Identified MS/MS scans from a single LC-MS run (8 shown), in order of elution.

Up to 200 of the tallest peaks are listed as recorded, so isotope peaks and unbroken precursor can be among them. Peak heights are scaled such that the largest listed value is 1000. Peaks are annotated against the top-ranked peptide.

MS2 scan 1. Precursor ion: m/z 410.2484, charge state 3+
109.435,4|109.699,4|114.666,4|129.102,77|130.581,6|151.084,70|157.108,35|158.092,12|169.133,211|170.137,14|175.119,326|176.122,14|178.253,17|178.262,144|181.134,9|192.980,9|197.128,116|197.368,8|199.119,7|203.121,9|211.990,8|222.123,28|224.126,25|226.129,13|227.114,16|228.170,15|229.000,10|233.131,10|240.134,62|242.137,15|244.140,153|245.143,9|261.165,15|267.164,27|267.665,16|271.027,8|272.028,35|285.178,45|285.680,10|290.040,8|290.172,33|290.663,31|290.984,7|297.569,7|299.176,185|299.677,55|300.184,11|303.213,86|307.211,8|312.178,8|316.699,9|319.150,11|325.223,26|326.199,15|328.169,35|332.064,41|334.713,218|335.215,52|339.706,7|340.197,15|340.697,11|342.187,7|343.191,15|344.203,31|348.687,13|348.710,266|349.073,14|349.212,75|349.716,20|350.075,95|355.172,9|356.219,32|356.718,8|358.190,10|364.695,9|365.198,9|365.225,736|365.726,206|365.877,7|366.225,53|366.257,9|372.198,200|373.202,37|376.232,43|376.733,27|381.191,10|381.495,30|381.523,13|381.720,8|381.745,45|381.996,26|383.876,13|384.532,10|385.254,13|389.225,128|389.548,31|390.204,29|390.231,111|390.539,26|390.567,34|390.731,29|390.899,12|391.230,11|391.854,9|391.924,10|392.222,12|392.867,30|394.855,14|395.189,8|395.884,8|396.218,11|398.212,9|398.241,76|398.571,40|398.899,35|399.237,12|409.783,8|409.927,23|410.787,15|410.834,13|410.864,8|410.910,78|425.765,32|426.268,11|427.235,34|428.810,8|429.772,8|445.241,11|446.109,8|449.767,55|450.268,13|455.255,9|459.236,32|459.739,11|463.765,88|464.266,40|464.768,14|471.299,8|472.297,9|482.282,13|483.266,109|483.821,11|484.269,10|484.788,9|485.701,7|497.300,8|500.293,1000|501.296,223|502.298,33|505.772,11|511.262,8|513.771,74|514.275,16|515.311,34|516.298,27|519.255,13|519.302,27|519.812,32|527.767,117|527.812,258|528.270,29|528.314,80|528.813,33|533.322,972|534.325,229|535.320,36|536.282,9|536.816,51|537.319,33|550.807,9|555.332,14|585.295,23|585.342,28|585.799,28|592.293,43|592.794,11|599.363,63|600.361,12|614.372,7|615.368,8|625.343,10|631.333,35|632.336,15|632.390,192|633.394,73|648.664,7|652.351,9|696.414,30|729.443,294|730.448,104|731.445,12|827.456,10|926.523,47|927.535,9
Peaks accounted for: y1-H2O = 157.11, y1-NH3 = 158.09, internal-PV-CO = 169.13, internal-PV-CO M+1 = 170.14, y1 = 175.12, y1 M+1 = 176.12, internal-PV = 197.13, b2-H2O = 226.13, b2-NH3 = 227.11, internal-VK = 228.17, b4-NH3^2 = 242.14, b2 = 244.14, b2 M+1 = 245.14, y4^2 = 267.16, y4^2 M+1 = 267.67, b5-H2O^2 = 290.17, b5-NH3^2 = 290.66, b5^2 = 299.18, b5^2 M+1 = 299.68, y2 = 303.21, y5^2 = 316.70, internal-KPV = 325.22, internal-PVM = 328.17, b6-H2O^2 = 339.71, b6-NH3^2 = 340.20, b6-NH3^2 M+1 = 340.70, a3 = 344.20, b6^2 = 348.71, b6^2 M+1 = 349.21, b6^2 M+2 = 349.72, b3-NH3 = 355.17, y6^2 = 365.23, y6^2 M+1 = 365.73, y6^2 M+2 = 366.23, b3 = 372.20, b3 M+1 = 373.20, y3-NH3 = 385.25, internal-PVMV = 427.24, b8-NH3^2 = 455.26, b8^2 = 463.77, b8^2 M+1 = 464.27, b8^2 M+2 = 464.77, a4 = 472.30, b4-H2O = 482.28, b4-NH3 = 483.27, b4-NH3 M+1 = 484.27, y8-NH3^2 = 484.79, b4 = 500.29, b4 M+1 = 501.30, b4 M+2 = 502.30, y4-H2O = 515.31, y4-NH3 = 516.30, b9-NH3^2 = 519.30, b9^2 = 527.81, b9^2 M+1 = 528.31, b9^2 M+2 = 528.81, y4 = 533.32, y4 M+1 = 534.33, y9^2 = 536.82, y9^2 M+1 = 537.32, internal-PVMVK = 555.33, y5-NH3 = 615.37, y5 = 632.39, y5 M+1 = 633.39, b6 = 696.41, y6 = 729.44, y6 M+1 = 730.45, y6 M+2 = 731.45, b7 = 827.46, b8 = 926.52
What it could be:
1. RSQKPVMVKR: 99%
Cleavages seen: 9 of 9
Taxon: Homo sapiens
Order not shown by the fragments: none

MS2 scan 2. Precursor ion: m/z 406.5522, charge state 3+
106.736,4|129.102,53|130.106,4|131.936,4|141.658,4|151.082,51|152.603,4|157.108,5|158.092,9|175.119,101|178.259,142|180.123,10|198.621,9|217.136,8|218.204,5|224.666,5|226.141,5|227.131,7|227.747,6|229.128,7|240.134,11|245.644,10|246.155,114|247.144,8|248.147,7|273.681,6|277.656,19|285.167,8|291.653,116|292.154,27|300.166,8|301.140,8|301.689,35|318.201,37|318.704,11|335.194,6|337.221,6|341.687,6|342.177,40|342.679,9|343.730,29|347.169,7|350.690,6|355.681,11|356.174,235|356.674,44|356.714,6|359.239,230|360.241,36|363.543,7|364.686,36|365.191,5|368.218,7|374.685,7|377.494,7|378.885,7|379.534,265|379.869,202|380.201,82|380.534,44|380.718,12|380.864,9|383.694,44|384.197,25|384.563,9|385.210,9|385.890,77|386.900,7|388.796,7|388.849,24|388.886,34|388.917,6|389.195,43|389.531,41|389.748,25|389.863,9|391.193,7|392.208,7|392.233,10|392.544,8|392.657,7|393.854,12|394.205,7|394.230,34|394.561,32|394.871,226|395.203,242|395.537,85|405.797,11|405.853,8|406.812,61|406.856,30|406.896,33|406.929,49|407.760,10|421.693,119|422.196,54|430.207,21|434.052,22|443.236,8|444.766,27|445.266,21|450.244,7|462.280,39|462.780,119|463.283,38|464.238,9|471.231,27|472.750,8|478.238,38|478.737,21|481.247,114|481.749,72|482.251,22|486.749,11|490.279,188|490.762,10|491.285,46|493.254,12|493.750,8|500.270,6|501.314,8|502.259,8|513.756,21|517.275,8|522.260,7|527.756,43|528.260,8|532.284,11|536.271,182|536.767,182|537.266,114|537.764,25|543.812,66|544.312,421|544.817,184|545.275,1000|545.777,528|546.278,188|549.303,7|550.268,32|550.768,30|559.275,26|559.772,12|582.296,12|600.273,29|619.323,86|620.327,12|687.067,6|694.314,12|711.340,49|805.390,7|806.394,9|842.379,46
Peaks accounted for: y1-H2O = 157.11, y1-NH3 = 158.09, y1 = 175.12, y3^2 = 180.12, b3-NH3^2 = 198.62, b4-NH3^2 = 227.13, y2-NH3 = 229.13, b2-NH3 = 240.13, y4^2 = 245.64, y2 = 246.16, internal-QR = 285.17, b5-NH3^2 = 291.65, b5-NH3^2 M+1 = 292.15, b5^2 = 300.17, b6-H2O^2 = 355.68, b6-NH3^2 = 356.17, b6-NH3^2 M+1 = 356.67, y3 = 359.24, y3 M+1 = 360.24, b6^2 = 364.69, b6^2 M+1 = 365.19, y6^2 = 374.69, b7-NH3^2 = 421.69, b7-NH3^2 M+1 = 422.20, b7^2 = 430.21, internal-QRGE = 471.23, b8-NH3^2 = 478.24, b8-NH3^2 M+1 = 478.74, y8^2 = 481.25, y8^2 M+1 = 481.75, y8^2 M+2 = 482.25, b8^2 = 486.75, y4 = 490.28, y4 M+1 = 491.29, b9-NH3^2 = 513.76, y9-H2O^2 = 536.27, y9-NH3^2 = 536.77, y9-NH3^2 M+1 = 537.27, y9-NH3^2 M+2 = 537.76, y9^2 = 545.28, y9^2 M+1 = 545.78, y9^2 M+2 = 546.28, b5-NH3 = 582.30, y5 = 619.32, y5 M+1 = 620.33, b6-NH3 = 711.34, y7 = 805.39, b7-NH3 = 842.38
What it could be:
1. KQRGEEMIAR: 99%
Cleavages seen: 9 of 9
Taxon: Homo sapiens
Order not shown by the fragments: none

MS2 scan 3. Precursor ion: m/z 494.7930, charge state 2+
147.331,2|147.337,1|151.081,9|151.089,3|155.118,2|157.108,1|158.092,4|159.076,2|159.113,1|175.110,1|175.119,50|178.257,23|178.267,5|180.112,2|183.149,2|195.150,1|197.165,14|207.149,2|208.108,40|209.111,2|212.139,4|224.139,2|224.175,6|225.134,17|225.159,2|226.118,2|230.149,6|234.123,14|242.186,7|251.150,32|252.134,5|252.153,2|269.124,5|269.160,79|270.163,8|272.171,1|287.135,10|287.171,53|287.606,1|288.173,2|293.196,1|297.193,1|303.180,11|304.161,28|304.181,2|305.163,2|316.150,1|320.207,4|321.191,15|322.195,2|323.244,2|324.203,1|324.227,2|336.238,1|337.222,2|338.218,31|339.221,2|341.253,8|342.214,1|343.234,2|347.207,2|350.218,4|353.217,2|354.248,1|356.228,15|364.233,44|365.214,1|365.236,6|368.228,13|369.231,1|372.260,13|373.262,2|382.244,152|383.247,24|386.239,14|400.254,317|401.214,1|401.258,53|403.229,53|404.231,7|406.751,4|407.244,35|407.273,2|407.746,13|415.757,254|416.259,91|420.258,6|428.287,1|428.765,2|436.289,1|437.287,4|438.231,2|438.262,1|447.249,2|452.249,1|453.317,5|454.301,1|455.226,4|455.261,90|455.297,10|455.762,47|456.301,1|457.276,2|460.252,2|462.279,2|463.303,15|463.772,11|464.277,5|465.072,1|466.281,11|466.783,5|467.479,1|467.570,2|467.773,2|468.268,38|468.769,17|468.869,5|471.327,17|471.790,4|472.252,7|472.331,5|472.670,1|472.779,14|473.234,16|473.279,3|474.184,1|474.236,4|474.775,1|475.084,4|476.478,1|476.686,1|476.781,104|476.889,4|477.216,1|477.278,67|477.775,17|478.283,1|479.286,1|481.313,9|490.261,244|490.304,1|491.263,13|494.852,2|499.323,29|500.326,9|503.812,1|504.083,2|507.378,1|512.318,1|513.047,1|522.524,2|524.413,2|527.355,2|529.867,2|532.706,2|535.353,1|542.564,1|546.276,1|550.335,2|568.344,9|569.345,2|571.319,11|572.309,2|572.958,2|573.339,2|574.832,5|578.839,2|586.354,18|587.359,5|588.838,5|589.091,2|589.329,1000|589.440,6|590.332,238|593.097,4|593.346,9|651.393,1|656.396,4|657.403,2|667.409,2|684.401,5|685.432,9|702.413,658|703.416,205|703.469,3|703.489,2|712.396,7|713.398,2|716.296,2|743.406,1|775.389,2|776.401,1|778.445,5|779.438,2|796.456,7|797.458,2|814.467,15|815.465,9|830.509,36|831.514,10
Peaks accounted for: y1-H2O = 157.11, y1-NH3 = 158.09, b2 = 159.08, y1 = 175.12, internal-TK-H2O = 212.14, internal-TK = 230.15, internal-KI = 242.19, b3-H2O = 269.16, b3-H2O M+1 = 270.16, y2-NH3 = 287.14, b3 = 287.17, b3 M+1 = 288.17, y2 = 304.16, y2 M+1 = 305.16, internal-SVE = 316.15, internal-KIV = 341.25, internal-TKI = 343.23, a4 = 372.26, a4 M+1 = 373.26, b4-H2O = 382.24, b4-H2O M+1 = 383.25, b4 = 400.25, b4 M+1 = 401.26, y3 = 403.23, y3 M+1 = 404.23, y7-H2O^2 = 406.75, y7-NH3^2 = 407.24, y7-NH3^2 M+1 = 407.75, y7^2 = 415.76, y7^2 M+1 = 416.26, internal-KIVS = 428.29, y8-H2O^2 = 457.28, y8^2 = 466.28, y8^2 M+1 = 466.78, a5 = 471.33, y4-H2O = 472.25, a5 M+1 = 472.33, y4-NH3 = 473.23, y4-NH3 M+1 = 474.24, b5-H2O = 481.31, y4 = 490.26, y4 M+1 = 491.26, b5 = 499.32, b5 M+1 = 500.33, b6-H2O = 568.34, b6-H2O M+1 = 569.35, y5-H2O = 571.32, b6 = 586.35, b6 M+1 = 587.36, y5 = 589.33, y5 M+1 = 590.33, b7-H2O = 667.41, y6-H2O = 684.40, y6 = 702.41, y6 M+1 = 703.42, b8-H2O = 796.46, b8-H2O M+1 = 797.46, b8 = 814.47, b8 M+1 = 815.47, y7 = 830.51, y7 M+1 = 831.51
What it could be:
1. GTKIVSVER: 99%
Cleavages seen: 8 of 8
Taxon: Homo sapiens
Order not shown by the fragments: none

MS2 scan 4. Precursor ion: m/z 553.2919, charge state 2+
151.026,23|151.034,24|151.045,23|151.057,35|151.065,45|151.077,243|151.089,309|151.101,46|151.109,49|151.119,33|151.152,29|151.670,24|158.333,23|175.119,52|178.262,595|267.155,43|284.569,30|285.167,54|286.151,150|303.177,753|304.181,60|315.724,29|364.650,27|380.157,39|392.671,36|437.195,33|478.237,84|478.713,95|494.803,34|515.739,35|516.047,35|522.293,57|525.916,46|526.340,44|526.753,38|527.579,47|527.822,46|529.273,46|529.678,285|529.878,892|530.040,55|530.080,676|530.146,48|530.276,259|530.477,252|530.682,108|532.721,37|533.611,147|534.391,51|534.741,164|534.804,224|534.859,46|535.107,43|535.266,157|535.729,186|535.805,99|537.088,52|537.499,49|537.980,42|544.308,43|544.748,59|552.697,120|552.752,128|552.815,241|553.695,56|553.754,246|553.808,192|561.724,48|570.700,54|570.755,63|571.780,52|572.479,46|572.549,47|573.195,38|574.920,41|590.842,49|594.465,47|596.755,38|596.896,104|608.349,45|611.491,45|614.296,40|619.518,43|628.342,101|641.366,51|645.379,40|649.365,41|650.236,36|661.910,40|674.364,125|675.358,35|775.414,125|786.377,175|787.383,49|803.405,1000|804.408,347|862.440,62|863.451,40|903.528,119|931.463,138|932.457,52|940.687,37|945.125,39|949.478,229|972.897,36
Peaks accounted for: y1 = 175.12, y2-H2O = 285.17, y2-NH3 = 286.15, y2 = 303.18, y2 M+1 = 304.18, b4 = 478.24, y5 = 628.34, b6 = 674.36, y6 = 775.41, b7-NH3 = 786.38, b7-NH3 M+1 = 787.38, b7 = 803.41, b7 M+1 = 804.41, y7 = 862.44, y7 M+1 = 863.45, b8 = 931.46, y8 = 949.48
What it could be:
1. RSSFPVEQR: 99%
Cleavages seen: 7 of 8
Taxon: Homo sapiens
Order not shown by the fragments: P5-V6

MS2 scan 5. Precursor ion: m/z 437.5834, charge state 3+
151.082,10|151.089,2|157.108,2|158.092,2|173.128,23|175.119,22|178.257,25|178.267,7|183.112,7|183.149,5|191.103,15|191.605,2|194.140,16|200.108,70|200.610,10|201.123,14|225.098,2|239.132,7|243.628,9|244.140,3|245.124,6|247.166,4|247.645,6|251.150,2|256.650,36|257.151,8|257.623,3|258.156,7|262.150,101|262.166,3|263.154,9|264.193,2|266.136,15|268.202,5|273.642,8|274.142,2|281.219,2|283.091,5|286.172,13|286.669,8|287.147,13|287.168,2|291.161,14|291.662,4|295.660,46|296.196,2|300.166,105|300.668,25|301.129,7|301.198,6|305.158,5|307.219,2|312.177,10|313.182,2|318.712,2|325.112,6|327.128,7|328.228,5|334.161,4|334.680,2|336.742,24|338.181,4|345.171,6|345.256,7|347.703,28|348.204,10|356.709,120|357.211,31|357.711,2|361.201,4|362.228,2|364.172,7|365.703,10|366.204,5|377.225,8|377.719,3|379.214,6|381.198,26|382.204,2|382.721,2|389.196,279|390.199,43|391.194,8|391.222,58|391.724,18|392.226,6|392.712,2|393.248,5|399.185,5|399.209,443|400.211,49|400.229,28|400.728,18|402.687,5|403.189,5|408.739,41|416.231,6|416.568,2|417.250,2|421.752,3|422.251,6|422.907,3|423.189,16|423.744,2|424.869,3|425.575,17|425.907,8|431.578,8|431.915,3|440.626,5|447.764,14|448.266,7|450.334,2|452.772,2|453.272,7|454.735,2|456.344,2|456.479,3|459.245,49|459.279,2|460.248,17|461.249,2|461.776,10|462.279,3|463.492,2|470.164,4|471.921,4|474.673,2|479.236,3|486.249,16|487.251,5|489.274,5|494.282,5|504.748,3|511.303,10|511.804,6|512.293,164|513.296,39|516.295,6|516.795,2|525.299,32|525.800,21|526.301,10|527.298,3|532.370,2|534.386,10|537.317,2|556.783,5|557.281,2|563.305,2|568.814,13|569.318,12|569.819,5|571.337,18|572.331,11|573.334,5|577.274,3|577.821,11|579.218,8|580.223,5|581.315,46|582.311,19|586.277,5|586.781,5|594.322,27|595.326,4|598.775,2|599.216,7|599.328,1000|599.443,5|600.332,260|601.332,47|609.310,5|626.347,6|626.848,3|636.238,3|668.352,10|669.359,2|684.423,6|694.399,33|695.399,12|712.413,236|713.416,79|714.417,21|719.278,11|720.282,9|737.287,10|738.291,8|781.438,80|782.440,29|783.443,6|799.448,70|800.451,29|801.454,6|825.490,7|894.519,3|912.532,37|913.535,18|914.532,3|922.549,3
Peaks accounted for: y1-H2O = 157.11, y1-NH3 = 158.09, internal-LS-CO = 173.13, y1 = 175.12, internal-LS-H2O = 183.11, y3-H2O^2 = 191.10, y3-H2O^2 M+1 = 191.61, y3^2 = 200.11, y3^2 M+1 = 200.61, internal-LS = 201.12, internal-HS = 225.10, b4^2 = 243.63, y2-H2O = 244.14, y2-NH3 = 245.12, y4-H2O^2 = 247.65, internal-LH = 251.15, y4^2 = 256.65, y4^2 M+1 = 257.15, y2 = 262.15, y2 M+1 = 263.15, b5-H2O^2 = 291.16, b5-H2O^2 M+1 = 291.66, b5^2 = 300.17, b5^2 M+1 = 300.67, internal-SLH = 338.18, b6-H2O^2 = 347.70, b6-H2O^2 M+1 = 348.20, b6^2 = 356.71, b6^2 M+1 = 357.21, b6^2 M+2 = 357.71, a3 = 361.20, y3-H2O = 381.20, y3-H2O M+1 = 382.20, b3 = 389.20, b3 M+1 = 390.20, b7-H2O^2 = 391.22, b7-H2O^2 M+1 = 391.72, b7-H2O^2 M+2 = 392.23, y3 = 399.21, y3 M+1 = 400.21, b7^2 = 400.23, b7^2 M+1 = 400.73, p-H2O^3 = 431.58, p-H2O^3 M+1 = 431.92, b8-H2O^2 = 447.76, b8-H2O^2 M+1 = 448.27, y8-H2O^2 = 452.77, y8^2 = 461.78, y8^2 M+1 = 462.28, b4 = 486.25, b4 M+1 = 487.25, y4-H2O = 494.28, y4 = 512.29, y4 M+1 = 513.30, b9-H2O^2 = 516.30, b9-H2O^2 M+1 = 516.80, b9^2 = 525.30, b9^2 M+1 = 525.80, b9^2 M+2 = 526.30, y9^2 = 527.30, b10^2 = 568.81, b10^2 M+1 = 569.32, b10^2 M+2 = 569.82, a5 = 571.34, y10^2 = 577.82, b5 = 599.33, b5 M+1 = 600.33, b5 M+2 = 601.33, a6 = 684.42, b6-H2O = 694.40, b6-H2O M+1 = 695.40, b6 = 712.41, b6 M+1 = 713.42, b6 M+2 = 714.42, b7-H2O = 781.44, b7-H2O M+1 = 782.44, b7-H2O M+2 = 783.44, b7 = 799.45, b7 M+1 = 800.45, b7 M+2 = 801.45, y7 = 825.49, b8-H2O = 894.52, b8 = 912.53, b8 M+1 = 913.54, b8 M+2 = 914.53, y8 = 922.55
What it could be:
1. RTMPLLSLHSR: 99%
Cleavages seen: 10 of 10
Taxon: Homo sapiens
Order not shown by the fragments: none

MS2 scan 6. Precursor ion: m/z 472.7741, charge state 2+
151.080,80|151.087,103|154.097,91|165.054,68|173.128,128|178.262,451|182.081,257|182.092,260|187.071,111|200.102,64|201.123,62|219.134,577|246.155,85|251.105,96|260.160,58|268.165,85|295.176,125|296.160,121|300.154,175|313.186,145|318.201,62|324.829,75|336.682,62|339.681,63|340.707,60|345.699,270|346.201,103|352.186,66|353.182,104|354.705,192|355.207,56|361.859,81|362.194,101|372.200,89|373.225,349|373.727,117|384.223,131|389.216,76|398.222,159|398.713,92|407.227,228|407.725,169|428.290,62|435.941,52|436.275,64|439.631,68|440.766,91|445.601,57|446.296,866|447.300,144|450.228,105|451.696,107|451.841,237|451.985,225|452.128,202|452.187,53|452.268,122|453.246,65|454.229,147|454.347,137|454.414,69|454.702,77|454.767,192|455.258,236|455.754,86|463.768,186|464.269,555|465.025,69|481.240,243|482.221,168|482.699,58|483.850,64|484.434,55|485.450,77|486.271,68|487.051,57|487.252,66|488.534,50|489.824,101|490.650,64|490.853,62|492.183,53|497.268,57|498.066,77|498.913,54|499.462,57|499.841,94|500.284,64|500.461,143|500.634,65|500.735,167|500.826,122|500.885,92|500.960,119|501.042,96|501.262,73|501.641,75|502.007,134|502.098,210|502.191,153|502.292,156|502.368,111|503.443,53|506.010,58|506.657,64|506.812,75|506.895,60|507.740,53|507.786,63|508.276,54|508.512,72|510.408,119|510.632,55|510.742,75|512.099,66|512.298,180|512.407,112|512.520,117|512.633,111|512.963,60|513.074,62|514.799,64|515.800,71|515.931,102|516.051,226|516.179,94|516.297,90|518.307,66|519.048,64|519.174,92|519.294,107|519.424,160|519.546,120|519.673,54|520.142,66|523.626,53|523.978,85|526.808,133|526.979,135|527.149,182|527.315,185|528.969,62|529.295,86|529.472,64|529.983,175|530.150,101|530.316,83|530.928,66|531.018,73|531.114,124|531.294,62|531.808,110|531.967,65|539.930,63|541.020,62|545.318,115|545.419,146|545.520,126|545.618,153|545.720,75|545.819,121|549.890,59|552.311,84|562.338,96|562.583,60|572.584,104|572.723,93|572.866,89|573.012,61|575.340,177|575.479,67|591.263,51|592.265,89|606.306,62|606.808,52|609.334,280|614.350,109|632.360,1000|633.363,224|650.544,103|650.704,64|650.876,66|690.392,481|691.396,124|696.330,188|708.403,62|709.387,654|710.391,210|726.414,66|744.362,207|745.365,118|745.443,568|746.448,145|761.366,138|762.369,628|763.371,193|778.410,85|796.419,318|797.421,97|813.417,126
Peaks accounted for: b2-H2O = 182.09, b2 = 200.10, y2-H2O = 201.12, y2 = 219.13, b3-H2O = 295.18, b3-NH3 = 296.16, internal-IGE = 300.15, b3 = 313.19, y3 = 318.20, b4-NH3 = 353.18, b7-H2O^2 = 354.71, b7-H2O^2 M+1 = 355.21, y7^2 = 373.23, y7^2 M+1 = 373.73, b8-H2O^2 = 398.22, b8-NH3^2 = 398.71, b8^2 = 407.23, b8^2 M+1 = 407.73, y4-H2O = 428.29, y4 = 446.30, y4 M+1 = 447.30, p-H2O^2 = 463.77, b5-H2O = 481.24, b5-NH3 = 482.22, y5 = 575.34, b6-H2O = 609.33, y6-H2O = 614.35, y6 = 632.36, y6 M+1 = 633.36, b7-H2O = 708.40, b7-NH3 = 709.39, b7-NH3 M+1 = 710.39, b7 = 726.41, y7 = 745.44, y7 M+1 = 746.45, b8-NH3 = 796.42, b8-NH3 M+1 = 797.42
What it could be:
1. QAIGEKVSL: 99%
Cleavages seen: 7 of 8
Order not shown by the fragments: Q1-A2

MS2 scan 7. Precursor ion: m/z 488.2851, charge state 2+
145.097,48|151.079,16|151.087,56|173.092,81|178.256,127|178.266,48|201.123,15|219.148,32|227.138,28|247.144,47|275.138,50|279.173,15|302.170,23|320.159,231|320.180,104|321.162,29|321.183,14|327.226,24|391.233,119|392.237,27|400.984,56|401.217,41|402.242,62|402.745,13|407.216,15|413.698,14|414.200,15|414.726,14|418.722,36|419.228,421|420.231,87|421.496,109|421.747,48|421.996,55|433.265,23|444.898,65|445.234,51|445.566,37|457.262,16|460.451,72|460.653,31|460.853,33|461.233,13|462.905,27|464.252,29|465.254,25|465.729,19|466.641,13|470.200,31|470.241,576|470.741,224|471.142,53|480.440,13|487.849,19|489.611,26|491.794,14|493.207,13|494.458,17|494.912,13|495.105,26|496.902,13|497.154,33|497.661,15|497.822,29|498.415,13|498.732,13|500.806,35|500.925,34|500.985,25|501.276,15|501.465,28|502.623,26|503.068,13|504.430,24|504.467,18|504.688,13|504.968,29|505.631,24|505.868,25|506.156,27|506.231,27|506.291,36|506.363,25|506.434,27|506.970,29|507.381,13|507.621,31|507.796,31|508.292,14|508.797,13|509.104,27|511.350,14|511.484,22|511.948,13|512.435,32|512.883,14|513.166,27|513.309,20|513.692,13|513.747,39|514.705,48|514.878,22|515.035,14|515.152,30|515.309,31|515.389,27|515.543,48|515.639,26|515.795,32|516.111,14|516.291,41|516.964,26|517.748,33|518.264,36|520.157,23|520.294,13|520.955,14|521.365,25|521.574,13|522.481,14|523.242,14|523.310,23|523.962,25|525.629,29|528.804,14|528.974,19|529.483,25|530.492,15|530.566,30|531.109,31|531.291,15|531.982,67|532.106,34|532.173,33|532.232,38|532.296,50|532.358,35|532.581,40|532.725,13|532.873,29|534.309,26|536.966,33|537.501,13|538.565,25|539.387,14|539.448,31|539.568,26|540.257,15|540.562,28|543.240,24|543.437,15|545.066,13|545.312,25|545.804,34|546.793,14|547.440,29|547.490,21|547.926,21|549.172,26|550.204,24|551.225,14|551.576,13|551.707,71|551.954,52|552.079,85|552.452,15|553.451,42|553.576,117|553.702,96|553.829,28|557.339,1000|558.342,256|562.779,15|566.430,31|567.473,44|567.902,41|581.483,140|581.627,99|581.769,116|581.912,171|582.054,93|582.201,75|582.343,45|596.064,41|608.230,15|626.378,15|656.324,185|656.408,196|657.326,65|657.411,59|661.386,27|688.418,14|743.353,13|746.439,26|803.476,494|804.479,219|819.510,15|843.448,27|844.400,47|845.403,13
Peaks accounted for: a2 = 145.10, b2 = 173.09, y5^2 = 279.17, b3 = 320.16, b3 M+1 = 321.16, a4 = 391.23, a4 M+1 = 392.24, b4-H2O = 401.22, y7^2 = 402.24, y7^2 M+1 = 402.75, b4 = 419.23, b4 M+1 = 420.23, y5 = 557.34, y5 M+1 = 558.34, y6 = 656.41, y6 M+1 = 657.41, y7 = 803.48, y7 M+1 = 804.48
What it could be:
1. TAFVPTALR: 95%
Cleavages seen: 3 of 8
Taxon: Homo sapiens
Order not shown by the fragments: T1-A2, P5-R9

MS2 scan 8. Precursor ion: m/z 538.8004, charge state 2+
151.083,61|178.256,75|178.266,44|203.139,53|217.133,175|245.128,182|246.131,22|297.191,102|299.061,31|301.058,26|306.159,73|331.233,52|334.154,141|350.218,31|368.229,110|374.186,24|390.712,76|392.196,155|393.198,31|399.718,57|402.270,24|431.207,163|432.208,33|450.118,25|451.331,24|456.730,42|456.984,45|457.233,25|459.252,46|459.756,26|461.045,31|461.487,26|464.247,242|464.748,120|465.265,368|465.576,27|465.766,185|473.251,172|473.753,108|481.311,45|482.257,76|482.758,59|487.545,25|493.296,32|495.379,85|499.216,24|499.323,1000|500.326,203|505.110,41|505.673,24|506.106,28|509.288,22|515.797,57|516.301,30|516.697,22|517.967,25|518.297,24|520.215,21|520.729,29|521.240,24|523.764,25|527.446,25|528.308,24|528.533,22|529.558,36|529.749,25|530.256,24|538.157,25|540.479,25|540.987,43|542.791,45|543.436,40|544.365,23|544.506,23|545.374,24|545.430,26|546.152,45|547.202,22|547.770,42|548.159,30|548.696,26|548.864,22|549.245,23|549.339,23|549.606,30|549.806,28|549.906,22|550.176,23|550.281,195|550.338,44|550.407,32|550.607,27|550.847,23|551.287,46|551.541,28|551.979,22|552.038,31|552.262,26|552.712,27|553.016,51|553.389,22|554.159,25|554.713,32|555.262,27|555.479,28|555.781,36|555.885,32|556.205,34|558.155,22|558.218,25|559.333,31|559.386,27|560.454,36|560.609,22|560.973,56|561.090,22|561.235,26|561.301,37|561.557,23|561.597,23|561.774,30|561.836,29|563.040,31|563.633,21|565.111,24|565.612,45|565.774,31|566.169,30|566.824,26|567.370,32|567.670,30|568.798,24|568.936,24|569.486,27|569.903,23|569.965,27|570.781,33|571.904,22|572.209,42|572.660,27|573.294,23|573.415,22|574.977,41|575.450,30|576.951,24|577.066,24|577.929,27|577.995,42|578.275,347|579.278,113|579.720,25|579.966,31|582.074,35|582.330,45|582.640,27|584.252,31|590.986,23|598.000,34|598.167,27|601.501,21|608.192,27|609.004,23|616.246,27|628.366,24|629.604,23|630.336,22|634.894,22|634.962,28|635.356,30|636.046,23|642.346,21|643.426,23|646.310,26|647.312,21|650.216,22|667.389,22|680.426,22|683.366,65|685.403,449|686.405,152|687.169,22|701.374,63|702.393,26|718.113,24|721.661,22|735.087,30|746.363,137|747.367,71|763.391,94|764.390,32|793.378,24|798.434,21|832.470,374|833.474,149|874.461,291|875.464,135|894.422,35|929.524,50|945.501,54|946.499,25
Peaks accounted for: y2 = 203.14, a2 = 217.13, b2 = 245.13, b2 M+1 = 246.13, internal-PAK = 297.19, internal-FW-CO = 306.16, y3 = 331.23, internal-FW = 334.15, internal-PAKA = 368.23, b3-H2O = 374.19, b3 = 392.20, b3 M+1 = 393.20, y4 = 402.27, internal-PFW = 431.21, internal-PFW M+1 = 432.21, b8-H2O^2 = 464.25, b8-H2O^2 M+1 = 464.75, y8^2 = 465.27, y8^2 M+1 = 465.77, b8^2 = 473.25, b8^2 M+1 = 473.75, y5 = 499.32, y5 M+1 = 500.33, a4 = 550.28, b4 = 578.28, b4 M+1 = 579.28, y6 = 685.40, y6 M+1 = 686.41, b6 = 746.36, b6 M+1 = 747.37, y7 = 832.47, y7 M+1 = 833.47, b7 = 874.46, b7 M+1 = 875.46, y8 = 929.52, b8 = 945.50, b8 M+1 = 946.50
What it could be:
1. FPFWPAKAL: 99%
Cleavages seen: 8 of 8
Taxon: Homo sapiens
Order not shown by the fragments: none

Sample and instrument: Source organism: Homo sapiens. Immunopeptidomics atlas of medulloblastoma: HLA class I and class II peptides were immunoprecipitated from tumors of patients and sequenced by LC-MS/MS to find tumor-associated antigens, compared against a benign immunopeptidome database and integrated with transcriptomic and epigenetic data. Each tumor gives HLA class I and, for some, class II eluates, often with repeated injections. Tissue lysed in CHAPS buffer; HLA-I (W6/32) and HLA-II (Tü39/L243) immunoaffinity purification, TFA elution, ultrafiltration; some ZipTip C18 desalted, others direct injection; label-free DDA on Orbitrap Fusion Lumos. Recorded for this sample: material: brain tumor tissue; clinical group: medulloblastoma; extract: HLA class I immunoprecipitation (W6/32). Undigested sample; no protease applied. How were the spectra acquired? On Orbitrap Fusion Lumos, using CID.